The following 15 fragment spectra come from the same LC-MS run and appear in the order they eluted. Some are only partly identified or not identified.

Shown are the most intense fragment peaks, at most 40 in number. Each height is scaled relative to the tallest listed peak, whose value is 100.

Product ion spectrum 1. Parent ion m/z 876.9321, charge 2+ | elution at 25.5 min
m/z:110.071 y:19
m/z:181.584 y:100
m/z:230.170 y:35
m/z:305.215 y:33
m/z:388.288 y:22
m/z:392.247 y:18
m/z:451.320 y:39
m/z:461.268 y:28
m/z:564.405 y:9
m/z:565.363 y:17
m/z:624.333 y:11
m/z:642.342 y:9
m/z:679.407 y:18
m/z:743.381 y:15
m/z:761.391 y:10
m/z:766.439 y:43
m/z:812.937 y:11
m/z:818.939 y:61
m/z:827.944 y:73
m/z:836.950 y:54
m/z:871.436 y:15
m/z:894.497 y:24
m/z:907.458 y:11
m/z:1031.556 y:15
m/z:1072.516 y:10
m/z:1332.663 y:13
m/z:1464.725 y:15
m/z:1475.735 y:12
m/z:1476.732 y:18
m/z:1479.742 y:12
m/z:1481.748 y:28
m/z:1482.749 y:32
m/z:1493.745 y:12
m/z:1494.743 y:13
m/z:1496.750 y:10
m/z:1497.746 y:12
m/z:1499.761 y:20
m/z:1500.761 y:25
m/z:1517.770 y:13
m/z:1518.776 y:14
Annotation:
- 451.320: y1 +K[TMTpro]
- 565.363: y2 +N
- 679.407: y3 +N
- 766.439: y4 +S
- 894.497: y5 +Q
- 1031.556: y6 +H
- 392.247: b1 +[TMTpro]-S
- 461.268: b2-H3PO4
- 624.333: b3-H3PO4
- 761.391: b4-H3PO4
- 827.944: precursor-H3PO4++
- 110.071: Imm-H
- 305.215: tag ion
Peptide: [TMTpro]-SS[Phospho]YHQSNNK[TMTpro] (prob. 95%)
Intensity explained: 37%; Bonds covered: 7 of 8

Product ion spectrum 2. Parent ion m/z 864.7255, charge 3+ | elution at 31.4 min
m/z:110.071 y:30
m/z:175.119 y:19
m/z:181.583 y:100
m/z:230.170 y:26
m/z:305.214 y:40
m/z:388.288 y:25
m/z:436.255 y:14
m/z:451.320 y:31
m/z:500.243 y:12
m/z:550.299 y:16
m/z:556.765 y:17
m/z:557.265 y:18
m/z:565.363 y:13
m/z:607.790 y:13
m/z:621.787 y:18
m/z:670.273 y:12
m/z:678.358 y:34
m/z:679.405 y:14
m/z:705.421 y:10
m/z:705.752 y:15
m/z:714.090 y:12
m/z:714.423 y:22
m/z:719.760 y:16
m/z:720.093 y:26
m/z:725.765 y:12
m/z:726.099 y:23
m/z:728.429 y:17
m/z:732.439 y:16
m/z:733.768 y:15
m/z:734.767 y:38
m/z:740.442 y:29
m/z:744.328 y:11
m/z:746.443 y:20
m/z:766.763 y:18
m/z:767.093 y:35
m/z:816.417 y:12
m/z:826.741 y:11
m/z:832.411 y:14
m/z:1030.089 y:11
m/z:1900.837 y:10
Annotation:
- 451.320: y1 +K[TMTpro]
- 565.363: y2 +N
- 679.405: y3 +N
- 436.255: b1 +[TMTpro]-M
- 550.299: b2 +N
- 678.358: b3 +Q
- 670.273: b8++
- 556.765: b7-H3PO4++
- 110.071: Imm-H
- 305.214: tag ion
- 557.265: b7-H3PO4++ 13C
Peptide: [TMTpro]-MNQHS[Phospho]NNEMNQNSNNK[TMTpro] (prob. 99%)
Intensity explained: 28%; Bonds covered: 7 of 15

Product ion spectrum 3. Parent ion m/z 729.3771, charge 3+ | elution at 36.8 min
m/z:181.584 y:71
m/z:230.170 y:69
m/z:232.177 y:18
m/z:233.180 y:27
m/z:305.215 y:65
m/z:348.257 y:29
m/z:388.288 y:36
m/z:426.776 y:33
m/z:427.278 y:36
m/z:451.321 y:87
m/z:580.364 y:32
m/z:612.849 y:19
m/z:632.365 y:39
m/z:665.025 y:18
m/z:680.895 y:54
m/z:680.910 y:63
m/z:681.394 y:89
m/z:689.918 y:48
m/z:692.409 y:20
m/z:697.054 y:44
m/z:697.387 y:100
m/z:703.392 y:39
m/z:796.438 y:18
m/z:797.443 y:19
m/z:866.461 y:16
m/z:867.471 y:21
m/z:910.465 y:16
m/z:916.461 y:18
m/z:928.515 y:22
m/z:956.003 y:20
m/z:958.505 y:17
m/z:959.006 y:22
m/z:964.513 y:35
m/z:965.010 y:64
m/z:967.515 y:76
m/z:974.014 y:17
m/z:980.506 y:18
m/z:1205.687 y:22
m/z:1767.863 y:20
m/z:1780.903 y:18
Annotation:
- 451.321: y1 +K[TMTpro]
- 580.364: y2 +E
- 796.438: y4 +SE
- 426.776: b2++ +[TMTpro]-K[TMTpro]D
- 1205.687: b5-H2O
- 305.215: tag ion
- 427.278: b2++ 13C
Peptide: [TMTpro]-K[TMTpro]DEQNS[Phospho]SEEK[TMTpro] (prob. 85%) / other (prob. 15%)
Intensity explained: 20%; Bonds covered: 4 of 9

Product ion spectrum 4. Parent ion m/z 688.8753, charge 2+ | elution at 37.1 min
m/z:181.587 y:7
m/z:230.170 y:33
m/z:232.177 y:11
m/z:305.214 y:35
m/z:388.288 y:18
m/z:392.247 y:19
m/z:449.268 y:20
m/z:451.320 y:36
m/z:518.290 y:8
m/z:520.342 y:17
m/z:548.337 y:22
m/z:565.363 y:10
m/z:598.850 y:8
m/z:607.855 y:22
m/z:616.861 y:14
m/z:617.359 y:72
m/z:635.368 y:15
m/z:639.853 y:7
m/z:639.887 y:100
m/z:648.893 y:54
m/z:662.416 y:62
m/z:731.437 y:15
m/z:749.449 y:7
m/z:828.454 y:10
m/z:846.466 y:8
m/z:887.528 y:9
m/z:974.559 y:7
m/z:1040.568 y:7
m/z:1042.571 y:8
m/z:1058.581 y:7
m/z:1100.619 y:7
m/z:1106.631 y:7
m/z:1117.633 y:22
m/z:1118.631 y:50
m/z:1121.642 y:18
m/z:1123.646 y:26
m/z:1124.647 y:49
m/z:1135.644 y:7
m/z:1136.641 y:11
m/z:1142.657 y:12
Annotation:
- 451.320: y1 +K[TMTpro]
- 565.363: y2 +N
- 662.416: y3 +P
- 392.247: b1 +[TMTpro]-S
- 449.268: b2 +G
- 548.337: b3 +V
- 731.437: y4-H3PO4
- 887.528: y6-H3PO4
- 617.359: b4-H3PO4
- 828.454: b6-H3PO4
- 520.342: a3
- 639.887: precursor-H3PO4++
- 305.214: tag ion
Peptide: [TMTpro]-SGVS[Phospho]PNK[TMTpro] (prob. 99%)
Intensity explained: 49%; Bonds covered: 6 of 6

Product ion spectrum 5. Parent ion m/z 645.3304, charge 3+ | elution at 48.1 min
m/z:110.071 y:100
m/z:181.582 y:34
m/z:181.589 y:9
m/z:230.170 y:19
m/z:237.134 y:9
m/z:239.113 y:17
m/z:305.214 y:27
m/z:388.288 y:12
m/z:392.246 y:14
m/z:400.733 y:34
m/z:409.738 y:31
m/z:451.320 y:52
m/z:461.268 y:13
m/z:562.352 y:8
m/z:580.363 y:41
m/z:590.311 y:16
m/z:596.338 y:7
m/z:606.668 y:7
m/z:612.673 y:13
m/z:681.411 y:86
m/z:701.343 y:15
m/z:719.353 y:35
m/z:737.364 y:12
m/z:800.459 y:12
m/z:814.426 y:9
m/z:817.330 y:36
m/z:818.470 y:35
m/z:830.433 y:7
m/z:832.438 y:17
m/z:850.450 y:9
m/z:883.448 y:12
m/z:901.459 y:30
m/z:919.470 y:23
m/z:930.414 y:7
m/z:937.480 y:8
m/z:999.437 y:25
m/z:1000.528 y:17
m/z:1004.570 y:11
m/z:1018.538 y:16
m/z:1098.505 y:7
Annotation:
- 451.320: y1 +K[TMTpro]
- 580.363: y2 +E
- 681.411: y3 +T
- 818.470: y4 +H
- 409.738: y4++
- 1004.570: y6 +SV
- 392.246: b1 +[TMTpro]-S
- 817.330: b4 +S[Phospho]EE
- 930.414: b5 +I
- 562.352: y2-H2O
- 800.459: y4-H2O
- 400.733: y4-H2O++
- 461.268: b2-H3PO4
- 590.311: b3-H3PO4
- 719.353: b4-H3PO4
- 832.438: b5-H3PO4
- 919.470: b6-H3PO4
- 999.437: b6-H2O
- 1018.538: b7-H3PO4
- 1098.505: b7-H2O
- 612.673: precursor-H3PO4+++
- 237.134: int VH
- 239.113: int HT
- 110.071: Imm-H
- 305.214: tag ion
Peptide: [TMTpro]-SS[Phospho]EEISVHTEK[TMTpro] (prob. 95%)
Intensity explained: 77%; Bonds covered: 7 of 10

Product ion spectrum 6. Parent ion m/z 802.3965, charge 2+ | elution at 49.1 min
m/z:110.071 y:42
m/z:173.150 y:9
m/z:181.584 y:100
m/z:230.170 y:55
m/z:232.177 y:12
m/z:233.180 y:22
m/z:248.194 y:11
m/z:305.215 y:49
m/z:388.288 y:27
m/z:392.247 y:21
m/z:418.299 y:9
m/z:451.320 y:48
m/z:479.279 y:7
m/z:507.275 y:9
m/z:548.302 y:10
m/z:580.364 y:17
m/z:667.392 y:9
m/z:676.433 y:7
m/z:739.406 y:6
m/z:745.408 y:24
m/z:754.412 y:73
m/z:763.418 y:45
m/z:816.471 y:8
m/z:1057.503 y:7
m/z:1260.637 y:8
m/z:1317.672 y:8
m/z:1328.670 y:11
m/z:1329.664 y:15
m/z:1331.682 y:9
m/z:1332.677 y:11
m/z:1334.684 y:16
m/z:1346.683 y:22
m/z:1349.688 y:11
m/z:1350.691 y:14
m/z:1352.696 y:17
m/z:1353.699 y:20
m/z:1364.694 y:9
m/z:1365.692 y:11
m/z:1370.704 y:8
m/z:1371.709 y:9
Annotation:
- 451.320: y1 +K[TMTpro]
- 580.364: y2 +E
- 667.392: y3 +S
- 392.247: b1 +[TMTpro]-S
- 479.279: b2 +S
- 548.302: b3-H3PO4
- 305.215: tag ion
Peptide: [TMTpro]-SSS[Phospho]GSFSEK[TMTpro] (prob. 70%) / [TMTpro]-SSSGS[Phospho]FSEK[TMTpro] (prob. 15%) / other (prob. 15%)

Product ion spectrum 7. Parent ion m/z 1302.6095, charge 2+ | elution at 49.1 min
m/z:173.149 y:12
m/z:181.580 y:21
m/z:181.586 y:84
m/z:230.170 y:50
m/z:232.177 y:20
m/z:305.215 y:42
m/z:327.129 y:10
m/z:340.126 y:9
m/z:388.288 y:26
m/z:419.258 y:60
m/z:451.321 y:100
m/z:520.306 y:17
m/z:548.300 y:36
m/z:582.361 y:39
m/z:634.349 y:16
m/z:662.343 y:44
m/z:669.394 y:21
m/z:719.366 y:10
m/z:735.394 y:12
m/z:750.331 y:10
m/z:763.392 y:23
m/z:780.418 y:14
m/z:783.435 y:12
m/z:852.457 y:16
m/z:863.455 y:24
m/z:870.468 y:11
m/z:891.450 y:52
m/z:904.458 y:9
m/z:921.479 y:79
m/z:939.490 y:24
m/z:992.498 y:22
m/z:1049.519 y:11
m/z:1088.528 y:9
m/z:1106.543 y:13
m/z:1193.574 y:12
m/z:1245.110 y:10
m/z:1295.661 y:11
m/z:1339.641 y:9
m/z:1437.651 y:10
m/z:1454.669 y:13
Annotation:
- 451.321: y1 +K[TMTpro]
- 582.361: y2 +M
- 669.394: y3 +S
- 783.435: y4 +N
- 870.468: y5 +S
- 419.258: b1 +[TMTpro]-N
- 548.300: b2 +E
- 662.343: b3 +N
- 763.392: b4 +T
- 891.450: b5 +Q
- 992.498: b6 +T
- 1049.519: b7 +G
- 1106.543: b8 +G
- 1193.574: b9 +S
- 1454.669: b12 +SSS
- 852.457: y5-H2O
- 939.490: y6-H3PO4
- 1088.528: b8-H2O
- 1437.651: b12-NH3
- 520.306: a2
- 634.349: a3
- 735.394: a4
- 863.455: a5
- 305.215: tag ion
Peptide: [TMTpro]-NENTQTGGSSSSIS[Phospho]SNSMK[TMTpro] (prob. 65%) / [TMTpro]-NENTQTGGSSSSISS[Phospho]NSMK[TMTpro] (prob. 30%)

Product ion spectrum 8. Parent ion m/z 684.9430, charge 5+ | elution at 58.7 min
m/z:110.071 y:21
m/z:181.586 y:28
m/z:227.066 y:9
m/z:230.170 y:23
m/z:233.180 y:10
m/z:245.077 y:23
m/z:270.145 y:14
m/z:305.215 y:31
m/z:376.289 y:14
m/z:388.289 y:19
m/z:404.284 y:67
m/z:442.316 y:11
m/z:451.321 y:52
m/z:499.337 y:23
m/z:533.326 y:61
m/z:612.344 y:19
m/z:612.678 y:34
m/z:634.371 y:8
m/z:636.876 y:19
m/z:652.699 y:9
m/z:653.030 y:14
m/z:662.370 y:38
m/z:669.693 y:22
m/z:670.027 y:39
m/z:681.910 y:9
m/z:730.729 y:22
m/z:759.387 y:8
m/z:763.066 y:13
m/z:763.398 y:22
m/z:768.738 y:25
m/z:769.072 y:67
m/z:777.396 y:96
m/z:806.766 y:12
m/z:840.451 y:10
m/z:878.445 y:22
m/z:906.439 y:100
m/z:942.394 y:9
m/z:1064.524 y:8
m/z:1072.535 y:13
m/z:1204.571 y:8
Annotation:
- 451.321: y1 +K[TMTpro]
- 442.316: y2++ +K[TMTpro]
- 499.337: y3++ +N
- 681.910: y6++ +NNH
- 612.344: y10+++
- 669.693: y12+++ +GD
- 404.284: b1 +[TMTpro]-V
- 533.326: b2 +E
- 662.370: b3 +E
- 777.396: b4 +D
- 906.439: b5 +E
- 759.387: b4-H2O
- 376.289: a1
- 634.371: a3
- 878.445: a5
- 227.066: int ED-H2O
- 245.077: int ED
- 110.071: Imm-H
- 305.215: tag ion
- 612.678: y10+++ 13C
- 670.027: y12+++ 13C
Peptide: [TMTpro]-VEEDEIDS[Phospho]IGDSRNDNNHNK[TMTpro]K[TMTpro] (prob. 50%) / [TMTpro]-VEEDEIDSIGDS[Phospho]RNDNNHNK[TMTpro]K[TMTpro] (prob. 45%)

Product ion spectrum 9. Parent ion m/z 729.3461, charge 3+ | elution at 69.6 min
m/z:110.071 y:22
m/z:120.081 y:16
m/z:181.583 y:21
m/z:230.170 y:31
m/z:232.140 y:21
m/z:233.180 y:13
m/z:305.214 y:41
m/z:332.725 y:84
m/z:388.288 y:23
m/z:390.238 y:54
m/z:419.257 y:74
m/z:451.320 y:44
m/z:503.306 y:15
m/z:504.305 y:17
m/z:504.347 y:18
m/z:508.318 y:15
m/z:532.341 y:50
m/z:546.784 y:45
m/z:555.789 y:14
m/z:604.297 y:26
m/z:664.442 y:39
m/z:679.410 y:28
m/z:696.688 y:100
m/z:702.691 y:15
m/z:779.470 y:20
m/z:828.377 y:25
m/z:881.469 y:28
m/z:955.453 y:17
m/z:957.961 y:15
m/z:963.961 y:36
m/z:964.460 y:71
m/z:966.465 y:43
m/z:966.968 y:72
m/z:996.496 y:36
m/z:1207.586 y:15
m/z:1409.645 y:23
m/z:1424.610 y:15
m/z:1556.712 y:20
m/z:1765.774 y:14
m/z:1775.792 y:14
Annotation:
- 451.320: y1 +K[TMTpro]
- 664.442: y3 +GR
- 332.725: y3++
- 779.470: y4 +D
- 390.238: y4++
- 419.257: b1 +[TMTpro]-N
- 532.341: b2 +L
- 679.410: b3 +F
- 881.469: b5 +SD
- 996.496: b6 +D
- 546.784: y7-H3PO4++
- 1207.586: y8-H3PO4
- 604.297: y8-H3PO4++
- 1409.645: y10-H3PO4
- 1556.712: y11-H3PO4
- 1424.610: b10-H3PO4
- 504.347: a2
- 696.688: precursor-H3PO4+++
- 120.081: Imm-F
- 305.214: tag ion
Peptide: [TMTpro]-NLFSDDES[Phospho]DDGRK[TMTpro] (prob. 99%)
Intensity explained: 60%; Bonds covered: 8 of 12

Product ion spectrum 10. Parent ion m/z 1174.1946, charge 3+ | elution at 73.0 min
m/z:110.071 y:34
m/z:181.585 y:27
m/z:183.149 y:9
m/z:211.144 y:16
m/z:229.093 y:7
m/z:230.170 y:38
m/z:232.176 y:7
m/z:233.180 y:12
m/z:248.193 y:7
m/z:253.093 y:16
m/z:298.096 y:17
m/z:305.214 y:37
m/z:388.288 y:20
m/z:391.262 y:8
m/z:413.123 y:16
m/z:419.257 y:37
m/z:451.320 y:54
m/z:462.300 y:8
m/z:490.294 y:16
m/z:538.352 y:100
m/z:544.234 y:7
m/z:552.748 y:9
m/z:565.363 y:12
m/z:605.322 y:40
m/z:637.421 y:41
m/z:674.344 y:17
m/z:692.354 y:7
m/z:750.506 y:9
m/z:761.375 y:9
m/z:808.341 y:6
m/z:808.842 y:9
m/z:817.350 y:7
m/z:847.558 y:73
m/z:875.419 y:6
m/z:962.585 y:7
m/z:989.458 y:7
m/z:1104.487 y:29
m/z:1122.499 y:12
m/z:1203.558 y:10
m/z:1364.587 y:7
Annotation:
- 451.320: y1 +K[TMTpro]
- 538.352: y2 +S
- 637.421: y3 +V
- 750.506: y4 +L
- 847.558: y5 +P
- 962.585: y6 +D
- 419.257: b1 +[TMTpro]-N
- 490.294: b2 +A
- 605.322: b3 +D
- 692.354: b4 +S
- 674.344: b4-H2O
- 761.375: b5-H3PO4
- 875.419: b6-H3PO4
- 989.458: b7-H3PO4
- 1104.487: b8-H3PO4
- 1203.558: b9-H3PO4
- 808.341: b12-H3PO4++
- 391.262: a1
- 462.300: a2
- 183.149: int PL-CO
- 211.144: int PL
- 229.093: int NN
- 253.093: int HD
- 298.096: int C[Carbamidomethyl]H
- 413.123: int C[Carbamidomethyl]HD
- 110.071: Imm-H
- 305.214: tag ion
- 808.842: b12-H3PO4++ 13C
Peptide: [TMTpro]-NADSS[Phospho]NNDVC[Carbamidomethyl]HDQNNNNFNDPLVSK[TMTpro] (prob. 90%) / [TMTpro]-NADS[Phospho]SNNDVC[Carbamidomethyl]HDQNNNNFNDPLVSK[TMTpro] (prob. 10%)
Intensity explained: 79%; Bonds covered: 10 of 24

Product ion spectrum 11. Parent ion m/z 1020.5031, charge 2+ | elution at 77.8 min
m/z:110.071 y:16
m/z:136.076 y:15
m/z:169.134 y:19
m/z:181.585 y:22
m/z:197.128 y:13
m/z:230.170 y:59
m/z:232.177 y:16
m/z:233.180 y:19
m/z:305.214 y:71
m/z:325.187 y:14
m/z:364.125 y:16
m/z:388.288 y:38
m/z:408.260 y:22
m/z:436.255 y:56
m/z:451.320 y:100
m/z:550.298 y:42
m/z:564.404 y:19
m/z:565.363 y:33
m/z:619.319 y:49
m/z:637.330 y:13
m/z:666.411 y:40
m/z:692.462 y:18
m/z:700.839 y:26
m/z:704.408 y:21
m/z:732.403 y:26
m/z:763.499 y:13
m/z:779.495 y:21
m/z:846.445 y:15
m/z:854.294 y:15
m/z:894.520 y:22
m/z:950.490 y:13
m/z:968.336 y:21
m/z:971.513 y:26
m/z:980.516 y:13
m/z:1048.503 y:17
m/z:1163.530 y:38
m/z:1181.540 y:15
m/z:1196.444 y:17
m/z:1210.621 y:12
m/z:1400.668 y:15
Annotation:
- 451.320: y1 +K[TMTpro]
- 565.363: y2 +N
- 666.411: y3 +T
- 779.495: y4 +I
- 894.520: y5 +D
- 1210.621: y8 +NSD
- 436.255: b1 +[TMTpro]-M
- 550.298: b2 +N
- 619.319: b3-H3PO4
- 732.403: b4-H3PO4
- 846.445: b5-H3PO4
- 1048.503: b7-H3PO4
- 1163.530: b8-H3PO4
- 408.260: a1
- 971.513: precursor-H3PO4++
- 305.214: tag ion
Peptide: [TMTpro]-MNS[Phospho]INSDDITNK[TMTpro] (prob. 98%)
Intensity explained: 56%; Bonds covered: 8 of 11

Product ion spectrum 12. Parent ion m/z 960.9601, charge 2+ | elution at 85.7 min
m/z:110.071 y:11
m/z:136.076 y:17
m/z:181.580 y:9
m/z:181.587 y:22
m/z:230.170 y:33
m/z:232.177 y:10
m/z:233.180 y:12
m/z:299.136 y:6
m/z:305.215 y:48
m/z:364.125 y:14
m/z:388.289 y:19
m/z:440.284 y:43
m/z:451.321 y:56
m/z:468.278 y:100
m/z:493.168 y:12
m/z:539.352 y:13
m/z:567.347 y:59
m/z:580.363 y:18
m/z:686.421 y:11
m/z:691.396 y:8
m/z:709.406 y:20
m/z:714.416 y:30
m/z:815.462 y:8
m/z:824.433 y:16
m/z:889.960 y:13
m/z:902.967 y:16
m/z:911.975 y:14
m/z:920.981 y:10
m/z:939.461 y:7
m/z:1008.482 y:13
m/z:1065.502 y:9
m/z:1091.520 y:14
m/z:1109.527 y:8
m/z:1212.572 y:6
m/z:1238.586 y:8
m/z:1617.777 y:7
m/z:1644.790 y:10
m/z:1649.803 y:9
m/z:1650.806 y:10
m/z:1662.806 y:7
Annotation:
- 451.321: y1 +K[TMTpro]
- 580.363: y2 +E
- 709.406: y3 +E
- 824.433: y4 +D
- 939.461: y5 +D
- 468.278: b1 +[TMTpro]-Y
- 567.347: b2 +V
- 714.416: b3 +F
- 815.462: b4 +T
- 691.396: y3-H2O
- 1008.482: y6-H3PO4
- 1109.527: y7-H3PO4
- 440.284: a1
- 539.352: a2
- 686.421: a3
- 911.975: precursor-H3PO4++
- 136.076: Imm-Y
- 305.215: tag ion
Peptide: [TMTpro]-YVFTS[Phospho]DDEEK[TMTpro] (prob. 99%)
Intensity explained: 65%; Bonds covered: 9 of 9

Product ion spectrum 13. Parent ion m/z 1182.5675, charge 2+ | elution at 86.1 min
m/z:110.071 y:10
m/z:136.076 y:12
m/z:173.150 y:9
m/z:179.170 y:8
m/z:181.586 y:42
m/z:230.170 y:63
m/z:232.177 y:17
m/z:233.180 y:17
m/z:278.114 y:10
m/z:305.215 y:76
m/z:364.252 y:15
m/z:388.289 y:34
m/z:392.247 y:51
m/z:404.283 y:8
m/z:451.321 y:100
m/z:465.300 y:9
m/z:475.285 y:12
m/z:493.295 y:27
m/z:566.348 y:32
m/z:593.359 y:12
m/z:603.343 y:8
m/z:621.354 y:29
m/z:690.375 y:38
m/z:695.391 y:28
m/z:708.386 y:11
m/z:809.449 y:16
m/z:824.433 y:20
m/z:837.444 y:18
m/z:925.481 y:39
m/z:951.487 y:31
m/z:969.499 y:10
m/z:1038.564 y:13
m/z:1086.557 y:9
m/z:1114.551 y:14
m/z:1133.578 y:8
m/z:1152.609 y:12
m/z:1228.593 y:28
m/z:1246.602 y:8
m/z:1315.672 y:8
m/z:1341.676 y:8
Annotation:
- 451.321: y1 +K[TMTpro]
- 566.348: y2 +D
- 695.391: y3 +E
- 824.433: y4 +E
- 925.481: y5 +T
- 1038.564: y6 +I
- 1152.609: y7 +N
- 1315.672: y8 +Y
- 392.247: b1 +[TMTpro]-S
- 493.295: b2 +T
- 621.354: b3 +Q
- 475.285: b2-H2O
- 603.343: b3-H2O
- 690.375: b4-H3PO4
- 837.444: b5-H3PO4
- 951.487: b6-H3PO4
- 1114.551: b7-H3PO4
- 1228.593: b8-H3PO4
- 1341.676: b9-H3PO4
- 364.252: a1
- 465.300: a2
- 593.359: a3
- 1133.578: precursor-H3PO4++
- 278.114: int NY
- 136.076: Imm-Y
- 305.215: tag ion
Peptide: [TMTpro]-STQS[Phospho]FNYNITEEDK[TMTpro] (prob. 99%)
Intensity explained: 71%; Bonds covered: 11 of 13

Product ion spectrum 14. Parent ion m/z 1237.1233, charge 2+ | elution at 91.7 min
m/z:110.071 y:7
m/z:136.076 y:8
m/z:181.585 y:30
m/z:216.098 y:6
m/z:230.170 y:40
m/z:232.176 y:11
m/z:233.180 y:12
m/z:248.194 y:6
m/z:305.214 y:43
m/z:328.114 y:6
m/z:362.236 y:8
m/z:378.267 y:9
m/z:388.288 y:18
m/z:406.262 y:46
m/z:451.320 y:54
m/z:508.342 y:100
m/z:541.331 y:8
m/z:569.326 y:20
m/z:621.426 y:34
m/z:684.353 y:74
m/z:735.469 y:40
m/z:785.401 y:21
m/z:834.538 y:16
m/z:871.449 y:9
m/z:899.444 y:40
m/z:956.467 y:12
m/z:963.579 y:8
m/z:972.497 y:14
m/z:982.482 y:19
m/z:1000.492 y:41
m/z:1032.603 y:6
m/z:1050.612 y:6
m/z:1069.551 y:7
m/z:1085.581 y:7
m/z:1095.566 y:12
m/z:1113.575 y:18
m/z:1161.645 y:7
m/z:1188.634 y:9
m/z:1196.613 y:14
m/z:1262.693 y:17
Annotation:
- 451.320: y1 +K[TMTpro]
- 508.342: y2 +G
- 621.426: y3 +I
- 735.469: y4 +N
- 834.538: y5 +V
- 963.579: y6 +E
- 1050.612: y7 +S
- 406.262: b1 +[TMTpro]-T
- 569.326: b2 +Y
- 684.353: b3 +D
- 785.401: b4 +T
- 899.444: b5 +N
- 1000.492: b6 +T
- 1113.575: b7 +I
- 1032.603: y7-H2O
- 1161.645: y8-H2O
- 1262.693: y9-H3PO4
- 982.482: b6-H2O
- 1095.566: b7-H2O
- 1196.613: b8-H3PO4
- 378.267: a1
- 541.331: a2
- 871.449: a5
- 972.497: a6
- 1085.581: a7
- 216.098: int TN
- 136.076: Imm-Y
- 305.214: tag ion
Peptide: [TMTpro]-TYDTNTIT[Phospho]ESEVNIGK[TMTpro] (prob. 50%) / [TMTpro]-TYDTNTITES[Phospho]EVNIGK[TMTpro] (prob. 45%)

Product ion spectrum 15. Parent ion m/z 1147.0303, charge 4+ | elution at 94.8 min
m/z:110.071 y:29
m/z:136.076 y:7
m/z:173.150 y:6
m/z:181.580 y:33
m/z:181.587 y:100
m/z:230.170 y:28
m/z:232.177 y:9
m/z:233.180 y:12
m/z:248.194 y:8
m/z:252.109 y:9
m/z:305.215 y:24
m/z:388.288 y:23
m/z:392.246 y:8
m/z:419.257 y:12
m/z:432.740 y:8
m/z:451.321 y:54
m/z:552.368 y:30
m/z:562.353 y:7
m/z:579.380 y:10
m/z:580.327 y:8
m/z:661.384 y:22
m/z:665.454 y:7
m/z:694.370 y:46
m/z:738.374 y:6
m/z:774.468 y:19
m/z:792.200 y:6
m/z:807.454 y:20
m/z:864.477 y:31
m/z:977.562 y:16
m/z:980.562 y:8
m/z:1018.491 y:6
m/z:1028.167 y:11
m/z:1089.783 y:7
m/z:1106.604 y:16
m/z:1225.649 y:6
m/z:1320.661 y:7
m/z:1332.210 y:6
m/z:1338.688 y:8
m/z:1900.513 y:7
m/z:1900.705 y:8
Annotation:
- 451.321: y1 +K[TMTpro]
- 552.368: y2 +T
- 665.454: y3 +L
- 1338.688: y9
- 738.374: y10++ +H
- 392.246: b1 +[TMTpro]-S
- 580.327: b3 +TS
- 694.370: b4 +N
- 807.454: b5 +I
- 864.477: b6 +G
- 977.562: b7 +I
- 1106.604: b8 +E
- 252.109: int HN
- 562.353: int EK[TMTpro]
- 110.071: Imm-H
- 136.076: Imm-Y
- 305.215: tag ion
Peptide: [TMTpro]-STSNIGIELYDNEK[TMTpro]NS[Phospho]DDS[Phospho]C[Carbamidomethyl]VHNEDSNNLTK[TMTpro] (prob. 45%) / [TMTpro]-STSNIGIELY[Phospho]DNEK[TMTpro]NS[Phospho]DDSC[Carbamidomethyl]VHNEDSNNLTK[TMTpro] (prob. 20%) / [TMTpro]-STSNIGIELY[Phospho]DNEK[TMTpro]NSDDS[Phospho]C[Carbamidomethyl]VHNEDSNNLTK[TMTpro] (prob. 20%)

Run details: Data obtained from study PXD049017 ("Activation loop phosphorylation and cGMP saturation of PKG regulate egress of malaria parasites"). The sample was sourced from Plasmodium falciparum 3D7. Sample details: strain: 3D7; material: schizonts; treatment: compound 2 for 2 h then washout for 15 min; extract: phosphopeptides (SMOAC TiO2 and Fe-NTA), high pH reversed-phase fraction; tmt mix: PKG-GFP control, pkg T695A and pkg T695E lines (rapamycin treated), 3 biological x 2 technical replicates; fraction: 4. The digesting enzyme was trypsin. Acquisition: HCD on Orbitrap Eclipse.